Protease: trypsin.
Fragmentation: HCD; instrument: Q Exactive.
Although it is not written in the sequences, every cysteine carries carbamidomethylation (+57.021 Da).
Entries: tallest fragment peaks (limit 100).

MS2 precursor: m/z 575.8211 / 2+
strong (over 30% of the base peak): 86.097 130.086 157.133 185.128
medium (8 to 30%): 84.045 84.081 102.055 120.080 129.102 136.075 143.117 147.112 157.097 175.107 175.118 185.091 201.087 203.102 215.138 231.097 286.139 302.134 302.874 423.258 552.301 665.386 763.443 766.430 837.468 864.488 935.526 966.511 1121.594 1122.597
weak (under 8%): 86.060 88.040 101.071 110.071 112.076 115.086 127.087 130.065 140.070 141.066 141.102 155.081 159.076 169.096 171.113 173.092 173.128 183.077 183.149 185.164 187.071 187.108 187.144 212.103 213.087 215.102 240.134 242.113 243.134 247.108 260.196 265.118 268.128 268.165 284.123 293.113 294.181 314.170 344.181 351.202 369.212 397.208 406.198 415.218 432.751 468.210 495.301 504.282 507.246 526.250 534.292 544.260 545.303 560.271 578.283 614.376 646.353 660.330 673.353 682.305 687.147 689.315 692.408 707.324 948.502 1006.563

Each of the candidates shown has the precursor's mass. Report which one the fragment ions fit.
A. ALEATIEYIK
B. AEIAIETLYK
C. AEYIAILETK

Final answer: A, ALEATIEYIK. Matches (b and y ions) = 10 for A, 6 for B and 2 for C.

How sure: 99%
Fragment ions: a2 at 157.133; L/I immonium at 86.097; y1-NH3 at 130.086; b2 at 185.128; y8 at 966.511; y1 at 147.112; K-NH3 immonium at 84.081; y1-H2O at 129.102; y4 at 552.301; y7 at 837.468; internal-EAT at 302.134; E-H2O immonium at 84.045; y3 at 423.258; E immonium at 102.055; Y immonium at 136.075; y6 at 766.430; internal-EA at 201.087; internal-TI at 215.138; y5 at 665.386; internal-LE at 243.134; internal-EAT-H2O at 284.123; y2 at 260.196; internal-AT at 173.092; b3 at 314.170; y8-H2O at 948.502; internal-TIE at 344.181; internal-EY-CO at 265.118; internal-TI-CO at 187.144; y4-H2O at 534.292; internal-LEAT at 415.218; internal-AT-H2O at 155.081; internal-IEY at 406.198; internal-EA-H2O at 183.077; internal-EY at 293.113; internal-TIEY at 507.246